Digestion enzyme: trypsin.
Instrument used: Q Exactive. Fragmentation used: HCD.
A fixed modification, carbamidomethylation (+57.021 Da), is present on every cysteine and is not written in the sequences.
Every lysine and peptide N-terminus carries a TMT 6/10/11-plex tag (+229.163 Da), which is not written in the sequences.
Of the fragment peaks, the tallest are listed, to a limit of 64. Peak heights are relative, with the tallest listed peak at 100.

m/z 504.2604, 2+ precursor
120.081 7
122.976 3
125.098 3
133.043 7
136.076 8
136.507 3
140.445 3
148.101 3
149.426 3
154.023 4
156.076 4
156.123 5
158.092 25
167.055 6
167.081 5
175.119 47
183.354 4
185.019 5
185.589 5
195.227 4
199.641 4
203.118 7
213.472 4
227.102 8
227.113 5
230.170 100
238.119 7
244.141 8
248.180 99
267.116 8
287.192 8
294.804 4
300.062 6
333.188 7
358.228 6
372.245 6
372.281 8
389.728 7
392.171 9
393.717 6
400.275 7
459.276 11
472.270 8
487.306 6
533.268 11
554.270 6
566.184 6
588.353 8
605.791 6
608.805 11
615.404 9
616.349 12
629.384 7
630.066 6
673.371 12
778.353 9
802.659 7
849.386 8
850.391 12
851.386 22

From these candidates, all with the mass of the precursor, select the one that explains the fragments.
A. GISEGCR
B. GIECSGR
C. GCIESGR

GISEGCR, choice A. b and y ions matched in the spectrum: 7 for A, 3 for B and 2 for C.

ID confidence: 95%
Peak assignments:
230.170 tag ion
175.119 y1
158.092 y1-NH3
616.349 b4
673.371 b5
392.171 y3
287.192 b1
588.353 a4
372.281 a2
400.275 b2
133.043 Imm-C(cam)
487.306 b3